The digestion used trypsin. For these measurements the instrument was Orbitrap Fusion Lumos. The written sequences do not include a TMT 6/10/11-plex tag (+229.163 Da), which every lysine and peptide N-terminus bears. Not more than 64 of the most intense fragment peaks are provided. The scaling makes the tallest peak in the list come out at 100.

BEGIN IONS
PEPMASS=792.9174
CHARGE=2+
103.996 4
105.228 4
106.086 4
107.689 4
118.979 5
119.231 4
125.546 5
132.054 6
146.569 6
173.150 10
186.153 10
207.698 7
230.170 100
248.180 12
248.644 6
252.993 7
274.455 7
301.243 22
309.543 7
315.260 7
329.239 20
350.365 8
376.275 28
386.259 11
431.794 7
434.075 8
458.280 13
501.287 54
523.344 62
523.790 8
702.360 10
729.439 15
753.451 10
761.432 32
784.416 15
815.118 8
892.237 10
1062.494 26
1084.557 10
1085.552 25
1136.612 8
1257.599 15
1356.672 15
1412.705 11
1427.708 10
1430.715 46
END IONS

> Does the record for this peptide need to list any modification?
No, nothing to report.

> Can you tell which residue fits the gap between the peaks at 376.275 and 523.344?
The observed gap, 147.069, agrees with the residue mass of phenylalanine (F), 147.068.

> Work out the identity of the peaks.
230.170 whole tag
301.243 a1+
329.239 b1+
376.275 y1+
386.259 b2+
501.287 b3+
523.344 y2+
702.360 b6+
1062.494 b10+
1084.557 y9+

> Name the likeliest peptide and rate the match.
VGDGGSSSADFK
Match confidence: 0.99

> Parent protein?
E3 ubiquitin-protein ligase HUWE1 (HUWE1, A0A8C0MQP2), residues 3643 to 3654.

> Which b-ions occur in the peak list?
b1, b2, b3, b6 and b10.

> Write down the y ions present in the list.
y1, y2 and y9.

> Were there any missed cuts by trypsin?
No site was missed.